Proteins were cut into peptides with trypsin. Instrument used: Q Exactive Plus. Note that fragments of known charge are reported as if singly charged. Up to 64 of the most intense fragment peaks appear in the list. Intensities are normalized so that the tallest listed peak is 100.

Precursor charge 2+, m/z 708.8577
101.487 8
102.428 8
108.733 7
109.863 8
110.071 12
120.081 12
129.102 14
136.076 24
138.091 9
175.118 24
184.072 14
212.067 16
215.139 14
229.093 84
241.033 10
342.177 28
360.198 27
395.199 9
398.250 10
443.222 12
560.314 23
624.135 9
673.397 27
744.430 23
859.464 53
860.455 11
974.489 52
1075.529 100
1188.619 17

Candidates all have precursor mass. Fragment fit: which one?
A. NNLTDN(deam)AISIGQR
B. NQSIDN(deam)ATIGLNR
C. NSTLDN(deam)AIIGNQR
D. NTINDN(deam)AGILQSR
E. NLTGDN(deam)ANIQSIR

A

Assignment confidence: confident, 99%
Fragment annotation:
175.118,y1
360.198,y3
560.314,y5
673.397,y6
744.430,y7
859.464,y8
974.489,y9
1075.529,y10
1188.619,y11
229.093,b2
342.177,b3
443.222,b4
212.067,b2-NH3
215.139,int LT